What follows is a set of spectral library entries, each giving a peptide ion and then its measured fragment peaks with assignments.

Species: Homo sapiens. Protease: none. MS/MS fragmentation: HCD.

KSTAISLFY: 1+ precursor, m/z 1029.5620
120.081 12 imm(F)
129.102 22
171.112 10
173.092 10
178.260 34
185.129 9
197.165 30
198.124 18
201.123 19
216.134 14 b2
242.115 33 internal STA-H2O
260.124 33 internal STA
261.160 9
286.179 9
287.174 10
296.197 15
299.173 11
311.207 10
329.150 20 y2
345.215 18
355.197 29
360.225 15 a4
367.232 11
370.208 18 b4-H2O
373.209 28 internal STAI
385.246 12 internal AISL
388.219 47 b4
442.231 17 y3
444.626 8
455.298 11
456.283 8
457.242 18
465.288 10
468.283 13
473.308 100 a5
475.252 17
481.264 21
483.198 11
483.294 28 b5-H2O
501.302 85 b5
525.291 26
527.224 13
535.290 12
537.304 10
543.221 9
560.342 23 a6
569.317 18
570.330 37 b6-H2O
571.251 21
588.337 62 b6
615.280 16
648.368 13
655.419 12
659.308 8
673.420 39 a7
683.410 25 b7-H2O
701.420 71 b7
735.410 22
740.159 8
819.456 9
820.488 19 a8
830.480 13 b8-H2O
848.492 49 b8
1011.581 11
Probability correct: 99%

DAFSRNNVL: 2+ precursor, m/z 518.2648
110.071 12
120.081 85 imm(F)
129.102 26
132.102 31 y1
136.076 22
157.134 9
159.077 39 a2
159.091 10
173.092 11
173.129 16
178.264 25
187.071 26 b2
201.087 17
201.123 16
216.099 16
235.146 31
244.094 14
255.150 14
263.141 27
272.175 43
299.063 10
300.171 15
334.144 12 b3
345.689 16
347.174 10
361.226 11
374.241 10
403.182 10 b7^2
414.236 10
424.733 10
429.210 9
430.212 10
439.220 11
452.712 10 b8^2
485.304 10
485.813 14
490.344 10
500.312 11
501.307 41
508.824 11
509.323 17
533.303 10
538.326 21
619.297 18
636.325 10
642.351 10
646.388 21
660.357 33
685.369 9 y6-NH3
690.349 21
691.319 13 b6
702.397 33 y6
788.340 11 b7-NH3
791.374 12
793.458 46
805.357 100 b7
832.450 12
848.474 9
849.457 34 y7
863.419 10
876.437 19 a8
904.444 19 b8
905.433 12
932.491 19
Probability correct: 98%

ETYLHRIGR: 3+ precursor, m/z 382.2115
102.055 17 a1
110.071 25 imm(H)
112.076 18
112.087 10 imm(R-NH3)
120.081 15
132.102 7
136.076 100 imm(Y)
140.071 29
158.082 10
166.061 4
167.081 6
175.119 17 y1
185.092 15
192.962 29
201.123 8
203.103 7 a2
213.466 4
216.027 15
216.576 4
223.155 5
232.140 6 y2
232.993 9
237.123 21
241.860 27
242.653 4 y4-NH3^2
244.934 4
249.160 13
251.168 18 y4^2
252.965 7
277.140 6
289.679 6
298.685 7
302.670 5
311.183 56 y5-NH3^2
319.696 77 y5^2
321.890 5
322.060 12
325.897 4
328.185 20
345.225 21 y3
365.880 8
367.725 17 y6-NH3^2
376.238 89 y6^2
431.738 5
432.237 5
442.280 4
449.256 8 y7-NH3^2
457.770 67 y7^2
458.761 5
482.287 6
483.265 4
484.299 17 y4-NH3
486.280 4
490.768 5
491.274 7
491.774 29
499.784 4 y8-NH3^2
508.294 29 y8^2
514.779 5
596.363 4
621.358 29 y5-NH3
638.384 5 y5
734.442 11 y6-NH3
758.434 4
Probability correct: 99%

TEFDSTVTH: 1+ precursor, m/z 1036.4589
110.072 22 imm(H)
120.081 11 imm(F)
138.055 8
156.077 100 y1
171.076 6
178.261 39
195.087 6
201.123 13 internal TV
203.102 17 a2
231.098 53 b2
239.114 38 y2-H2O
257.125 100 y2
263.103 16 internal FD
268.094 7
270.145 8
286.105 15
302.173 7 internal TVT
332.124 7 internal FDS-H2O
338.180 6 y3-H2O
350.136 8 internal FDS
356.192 30 y3
360.158 5
374.139 10
378.165 19 b3
385.170 8
392.146 11 internal EFD
397.148 5
413.208 6
415.160 22
433.171 13
439.230 8 y4-H2O
457.240 17 y4
461.165 7
468.213 6
475.182 12 b4-H2O
493.193 30 b4
498.189 8
504.239 7
516.207 5
532.240 5
534.219 7
543.271 6
544.200 12
544.283 20
549.228 5
562.223 7
580.224 6 b5
597.252 7
627.243 13
645.250 35
659.297 7 y6
663.266 19 b6-H2O
681.269 10 b6
720.456 11
744.321 13
762.332 16 b7-H2O
806.369 10 y7
845.370 5
921.549 6
972.432 6
990.463 6
1000.442 7
1018.451 20 precursor-H2O
1019.518 10
Probability correct: 99%